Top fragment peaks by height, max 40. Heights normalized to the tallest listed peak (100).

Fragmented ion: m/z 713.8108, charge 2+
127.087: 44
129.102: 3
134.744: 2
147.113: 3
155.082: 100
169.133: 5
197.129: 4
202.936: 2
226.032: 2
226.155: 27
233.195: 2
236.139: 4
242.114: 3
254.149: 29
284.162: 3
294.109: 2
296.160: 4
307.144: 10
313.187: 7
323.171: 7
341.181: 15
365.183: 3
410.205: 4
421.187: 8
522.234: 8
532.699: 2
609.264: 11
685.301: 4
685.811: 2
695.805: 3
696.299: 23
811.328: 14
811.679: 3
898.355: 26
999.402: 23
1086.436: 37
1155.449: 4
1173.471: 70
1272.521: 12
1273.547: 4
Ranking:
- GPVSSTSDSSTNC(+57.02)K (prob. 99%)
Elemental formula: C54H91N17O26S | Error: +2.0 ppm | Intensity explained: 93% | Species: Homo sapiens | Precursor neutral mass: 1425.607 Da | Order not fixed by the main ion series: none
Peak labels:
127.087: 44 [a2]
129.102: 3 [y1-H2O]
134.744: 2 [?]
147.113: 3 [y1]
155.082: 100 [b2]
169.133: 5 [internal-PV-CO]
197.129: 4 [internal-PV]
202.936: 2 [?]
226.032: 2 [?]
226.155: 27 [a3]
233.195: 2 [?]
236.139: 4 [b3-H2O]
242.114: 3 [?]
254.149: 29 [b3]
284.162: 3 [internal-PVS]
294.109: 2 [?]
296.160: 4 [?]
307.144: 10 [y2]
313.187: 7 [a4]
323.171: 7 [b4-H2O]
341.181: 15 [b4]
365.183: 3 [?]
410.205: 4 [b5-H2O]
421.187: 8 [y3]
522.234: 8 [y4]
532.699: 2 [?]
609.264: 11 [y5]
685.301: 4 [y13²⁺]
685.811: 2 [?]
695.805: 3 [?]
696.299: 23 [y6]
811.328: 14 [y7]
811.679: 3 [?]
898.355: 26 [y8]
999.402: 23 [y9]
1086.436: 37 [y10]
1155.449: 4 [y11-H2O]
1173.471: 70 [y11]
1272.521: 12 [y12]
1273.547: 4 [?]

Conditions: Source species: Homo sapiens. The sample: strain: HEK293T; medium: DMEM with 10% fetal calf serum and 2 mM glutamine; method: Q Exactive, HCD, label-free. Digestion of the proteins employed trypsin. These are HCD spectra.